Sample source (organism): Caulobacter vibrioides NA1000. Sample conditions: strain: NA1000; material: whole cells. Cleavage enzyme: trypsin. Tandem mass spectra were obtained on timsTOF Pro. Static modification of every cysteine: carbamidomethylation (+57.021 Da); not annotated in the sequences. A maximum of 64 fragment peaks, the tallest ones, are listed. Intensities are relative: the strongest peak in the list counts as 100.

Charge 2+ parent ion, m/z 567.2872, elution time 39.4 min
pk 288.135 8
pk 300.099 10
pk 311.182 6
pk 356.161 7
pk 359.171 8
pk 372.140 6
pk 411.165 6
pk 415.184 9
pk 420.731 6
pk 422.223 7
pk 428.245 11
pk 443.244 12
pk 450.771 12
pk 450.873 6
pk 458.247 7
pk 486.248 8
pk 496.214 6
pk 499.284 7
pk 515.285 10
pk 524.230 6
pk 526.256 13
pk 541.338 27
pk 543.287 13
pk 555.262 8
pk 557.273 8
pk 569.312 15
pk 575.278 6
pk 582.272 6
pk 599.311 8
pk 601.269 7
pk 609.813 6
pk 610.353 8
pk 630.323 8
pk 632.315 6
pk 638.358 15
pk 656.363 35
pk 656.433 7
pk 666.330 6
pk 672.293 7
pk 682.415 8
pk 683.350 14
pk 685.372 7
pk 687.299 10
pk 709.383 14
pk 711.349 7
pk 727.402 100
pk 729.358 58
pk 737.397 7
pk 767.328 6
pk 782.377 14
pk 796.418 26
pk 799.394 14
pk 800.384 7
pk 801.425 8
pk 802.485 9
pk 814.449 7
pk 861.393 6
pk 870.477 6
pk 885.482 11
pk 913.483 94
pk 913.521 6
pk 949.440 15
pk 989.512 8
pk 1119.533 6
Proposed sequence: ALKDLDAWMA, 99%
PTMs: none
Molecular formula: C51H80N12O15S
Error: +1.0 ppm
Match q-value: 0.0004
Protein match: Methylenetetrahydrofolate--tRNA-(uracil-5-)-methyltransferase TrmFO (trmFO, Q9A566)
Location: 465-474
Stretches of unproven order: A1-L2, K3-D4, M9-A10
Fragment assignments:
pk 288.135 8 <none>
pk 300.099 10 <none>
pk 311.182 6 <none>
pk 356.161 7 <none>
pk 359.171 8 <none>
pk 372.140 6 <none>
pk 411.165 6 <none>
pk 415.184 9 <internal-DLDA>
pk 420.731 6 <none>
pk 422.223 7 <none>
pk 428.245 11 <b4>
pk 443.244 12 <none>
pk 450.771 12 <none>
pk 450.873 6 <none>
pk 458.247 7 <none>
pk 486.248 8 <none>
pk 496.214 6 <none>
pk 499.284 7 <none>
pk 515.285 10 <none>
pk 524.230 6 <none>
pk 526.256 13 <none>
pk 541.338 27 <b5>
pk 543.287 13 <none>
pk 555.262 8 <none>
pk 557.273 8 <none>
pk 569.312 15 <none>
pk 575.278 6 <none>
pk 582.272 6 <none>
pk 599.311 8 <none>
pk 601.269 7 <none>
pk 609.813 6 <none>
pk 610.353 8 <none>
pk 630.323 8 <none>
pk 632.315 6 <none>
pk 638.358 15 <b6-H2O>
pk 656.363 35 <b6>
pk 656.433 7 <none>
pk 666.330 6 <none>
pk 672.293 7 <none>
pk 682.415 8 <none>
pk 683.350 14 <none>
pk 685.372 7 <none>
pk 687.299 10 <none>
pk 709.383 14 <b7-H2O>
pk 711.349 7 <none>
pk 727.402 100 <b7>
pk 729.358 58 <none>
pk 737.397 7 <none>
pk 767.328 6 <none>
pk 782.377 14 <none>
pk 796.418 26 <none>
pk 799.394 14 <none>
pk 800.384 7 <none>
pk 801.425 8 <none>
pk 802.485 9 <none>
pk 814.449 7 <none>
pk 861.393 6 <none>
pk 870.477 6 <none>
pk 885.482 11 <a8>
pk 913.483 94 <b8>
pk 913.521 6 <none>
pk 949.440 15 <y8>
pk 989.512 8 <none>
pk 1119.533 6 <none>